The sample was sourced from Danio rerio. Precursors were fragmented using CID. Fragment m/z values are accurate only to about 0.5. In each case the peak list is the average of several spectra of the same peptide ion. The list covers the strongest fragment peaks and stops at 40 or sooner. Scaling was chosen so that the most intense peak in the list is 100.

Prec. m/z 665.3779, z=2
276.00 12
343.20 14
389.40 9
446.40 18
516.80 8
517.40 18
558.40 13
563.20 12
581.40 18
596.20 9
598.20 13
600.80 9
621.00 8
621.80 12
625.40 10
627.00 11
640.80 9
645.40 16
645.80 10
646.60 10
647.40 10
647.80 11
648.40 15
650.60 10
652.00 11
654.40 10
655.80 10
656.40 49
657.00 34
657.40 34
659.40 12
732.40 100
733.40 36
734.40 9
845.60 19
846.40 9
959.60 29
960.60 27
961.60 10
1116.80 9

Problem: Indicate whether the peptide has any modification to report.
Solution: No, none to report.

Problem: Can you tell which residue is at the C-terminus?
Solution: Arginine, symbol R.

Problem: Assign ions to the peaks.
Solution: 276.00 (y2) | 343.20 (a4) | 389.40 (y3) | 446.40 (y4) | 517.40 (y5) | 558.40 (y11 2+) | 581.40 (b6-NH3) | 645.40 (y6) | 656.40 (parent-H2O 2+) | 732.40 (y7) | 733.40 (y7 13C) | 845.60 (y8) | 846.40 (y8 13C) | 959.60 (y9)

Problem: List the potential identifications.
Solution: LTGVNISQAGLTR
Assignment confidence: almost certain, 99%

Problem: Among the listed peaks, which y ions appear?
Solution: y2, y3, y4, y5, y6, y7, y8, y9 and y11.

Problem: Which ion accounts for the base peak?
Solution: m/z 732.40 is labelled y7, which refers to the last 7 residues (SQAGLTR), charge 1+.

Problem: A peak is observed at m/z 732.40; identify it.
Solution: m/z 732.40 = y7; the last 7 residues (SQAGLTR), charge 1+.